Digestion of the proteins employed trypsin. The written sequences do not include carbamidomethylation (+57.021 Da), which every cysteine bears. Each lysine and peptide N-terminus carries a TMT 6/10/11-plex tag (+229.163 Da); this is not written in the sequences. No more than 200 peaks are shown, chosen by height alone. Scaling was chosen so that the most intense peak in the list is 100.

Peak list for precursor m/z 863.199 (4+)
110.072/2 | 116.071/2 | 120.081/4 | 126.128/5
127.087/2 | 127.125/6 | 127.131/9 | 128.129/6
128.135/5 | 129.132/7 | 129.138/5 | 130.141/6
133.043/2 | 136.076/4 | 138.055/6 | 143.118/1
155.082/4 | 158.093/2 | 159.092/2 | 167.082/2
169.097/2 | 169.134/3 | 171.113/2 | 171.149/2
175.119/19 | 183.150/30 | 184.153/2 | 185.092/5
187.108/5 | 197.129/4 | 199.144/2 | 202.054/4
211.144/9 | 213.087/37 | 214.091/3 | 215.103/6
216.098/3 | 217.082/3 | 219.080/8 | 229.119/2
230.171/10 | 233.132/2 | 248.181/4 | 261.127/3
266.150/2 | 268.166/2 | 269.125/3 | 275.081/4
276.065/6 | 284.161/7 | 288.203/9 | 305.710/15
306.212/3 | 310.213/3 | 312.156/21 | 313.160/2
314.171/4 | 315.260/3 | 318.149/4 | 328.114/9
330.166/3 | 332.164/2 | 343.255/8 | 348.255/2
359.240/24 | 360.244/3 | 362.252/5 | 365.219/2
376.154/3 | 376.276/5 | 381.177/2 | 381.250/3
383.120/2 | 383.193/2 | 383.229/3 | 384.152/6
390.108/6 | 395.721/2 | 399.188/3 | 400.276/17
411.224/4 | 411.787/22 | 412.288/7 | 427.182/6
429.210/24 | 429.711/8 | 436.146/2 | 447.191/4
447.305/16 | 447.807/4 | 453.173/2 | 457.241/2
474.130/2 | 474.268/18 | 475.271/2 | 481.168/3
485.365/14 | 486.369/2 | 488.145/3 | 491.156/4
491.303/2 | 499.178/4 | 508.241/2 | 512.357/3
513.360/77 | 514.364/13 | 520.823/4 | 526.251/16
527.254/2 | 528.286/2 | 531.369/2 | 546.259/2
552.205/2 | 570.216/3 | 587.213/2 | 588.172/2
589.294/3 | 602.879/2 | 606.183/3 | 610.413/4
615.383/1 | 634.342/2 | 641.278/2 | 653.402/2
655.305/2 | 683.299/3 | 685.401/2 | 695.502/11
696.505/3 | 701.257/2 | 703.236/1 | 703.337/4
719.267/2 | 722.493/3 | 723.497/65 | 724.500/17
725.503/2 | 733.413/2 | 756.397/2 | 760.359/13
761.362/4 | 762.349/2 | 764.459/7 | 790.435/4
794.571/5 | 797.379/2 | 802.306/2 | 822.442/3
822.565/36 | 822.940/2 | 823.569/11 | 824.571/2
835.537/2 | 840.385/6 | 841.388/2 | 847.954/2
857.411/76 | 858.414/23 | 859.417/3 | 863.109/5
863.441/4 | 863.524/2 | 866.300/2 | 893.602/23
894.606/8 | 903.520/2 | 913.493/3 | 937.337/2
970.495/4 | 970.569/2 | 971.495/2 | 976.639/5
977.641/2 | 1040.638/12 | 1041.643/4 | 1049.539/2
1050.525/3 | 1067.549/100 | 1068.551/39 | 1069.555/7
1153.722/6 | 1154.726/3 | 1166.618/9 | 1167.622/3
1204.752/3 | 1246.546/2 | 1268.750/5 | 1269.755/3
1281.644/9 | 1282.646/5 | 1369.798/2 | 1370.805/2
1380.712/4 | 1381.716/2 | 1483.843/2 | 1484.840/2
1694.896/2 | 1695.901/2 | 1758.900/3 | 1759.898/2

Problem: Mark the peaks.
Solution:
| m/z | ion |
|---|---|
| 126.128 | reporter ion |
| 127.087 | int PG-CO |
| 127.125 | reporter ion |
| 127.131 | reporter ion |
| 128.129 | reporter ion |
| 128.135 | reporter ion |
| 129.132 | reporter ion |
| 129.138 | reporter ion |
| 130.141 | reporter ion |
| 133.043 | immonium C(cam) |
| 143.118 | int GI-CO |
| 155.082 | int PG |
| 158.093 | y1-NH3 |
| 169.134 | int VP-CO |
| 171.113 | int GI |
| 171.149 | int VV-CO |
| 175.119 | y1 |
| 183.150 | int IP-CO |
| 184.153 | int IP-CO M+1 |
| 185.092 | int DP-CO |
| 187.108 | int DV-CO |
| 197.129 | int VP |
| 199.144 | int VV |
| 211.144 | int IP |
| 213.087 | int DP |
| 214.091 | int DP M+1 |
| 215.103 | int DV |
| 216.098 | int TN |
| 217.082 | int DT |
| 219.080 | int AM(ox) |
| 229.119 | int LD |
| 230.171 | tag ion |
| 233.132 | int M(ox)L-CO |
| 261.127 | int M(ox)L |
| 268.166 | int GIP |
| 269.125 | int PGN |
| 275.081 | int NC |
| 276.065 | int CD |
| 288.203 | y2 |
| 310.213 | int PIV |
| 312.156 | int PDV |
| 313.160 | int PDV M+1 |
| 314.171 | int DVV |
| 315.260 | a1 |
| 318.149 | int VAM(ox) |
| 328.114 | int DPD |
| 330.166 | int LDT |
| 332.164 | int AM(ox)L |
| 343.255 | b1 |
| 359.240 | y3 |
| 360.244 | y3 M+1 |
| 365.219 | int PIPG |
| 376.154 | int M(ox)LD |
| 381.250 | int GIPI |
| 384.152 | int PGND |
| 390.108 | int NCD |
| 400.276 | b2 |
| 411.224 | int PDVV |
| 427.182 | int DPDV |
| 429.210 | y8(2+) |
| 429.711 | y8(2+) M+1 |
| 447.191 | int AM(ox)LD |
| 457.241 | y4-NH3 |
| 474.268 | y4 |
| 475.271 | y4 M+1 |
| 485.365 | a3 |
| 486.369 | a3 M+1 |
| 488.145 | int CDPD |
| 491.156 | int DTNC |
| 499.178 | int PGNDD |
| 513.360 | b3 |
| 514.364 | b3 M+1 |
| 526.251 | int PDVVD |
| 527.254 | int PDVVD M+1 |
| 528.286 | int PIVAM(ox) |
| 570.216 | int PGNDDA |
| 589.294 | y5 |
| 610.413 | b4 |
| 695.502 | a5 |
| 696.505 | a5 M+1 |
| 703.337 | y6 |
| 723.497 | b5 |
| 724.500 | b5 M+1 |
| 725.503 | b5 M+2 |
| 760.359 | y7 |
| 761.362 | y7 M+1 |
| 794.571 | a6 |
| 822.565 | b6 |
| 823.569 | b6 M+1 |
| 824.571 | b6 M+2 |
| 840.385 | y8-NH3 |
| 841.388 | y8-NH3 M+1 |
| 857.411 | y8 |
| 858.414 | y8 M+1 |
| 859.417 | y8 M+2 |
| 893.602 | b7 |
| 894.606 | b7 M+1 |
| 970.495 | y9 |
| 971.495 | y9 M+1 |
| 976.639 | b8-CH4SO |
| 977.641 | b8-CH4SO M+1 |
| 1040.638 | b8 |
| 1041.643 | b8 M+1 |
| 1049.539 | y10-H2O |
| 1050.525 | y10-NH3 |
| 1067.549 | y10 |
| 1068.551 | y10 M+1 |
| 1069.555 | y10 M+2 |
| 1153.722 | b9 |
| 1154.726 | b9 M+1 |
| 1166.618 | y11 |
| 1167.622 | y11 M+1 |
| 1204.752 | b10-CH4SO |
| 1268.750 | b10 |
| 1269.755 | b10 M+1 |
| 1281.644 | y12 |
| 1282.646 | y12 M+1 |
| 1369.798 | b11 |
| 1370.805 | b11 M+1 |
| 1380.712 | y13 |
| 1381.716 | y13 M+1 |
| 1483.843 | b12 |
| 1484.840 | b12 M+1 |
| 1694.896 | b14-CH4SO |
| 1695.901 | b14-CH4SO M+1 |
| 1758.900 | b14 |
| 1759.898 | b14 M+1 |

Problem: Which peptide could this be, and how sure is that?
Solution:
* LGIPIVAM(ox)LDTNCDPDVVDVPIPGNDDAIR (prob. 99%)

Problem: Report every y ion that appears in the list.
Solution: y1, y2, y3, y4, y5, y6, y7, y8, y9, y10, y11, y12 and y13.

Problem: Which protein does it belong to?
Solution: Small ribosomal subunit protein uS2 (rpsB, Q31K59), residues 179 to 208; the same sequence is also encoded elsewhere (other genes: 1).

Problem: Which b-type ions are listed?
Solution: b1, b2, b3, b4, b5, b6, b7, b8, b9, b10, b11, b12 and b14.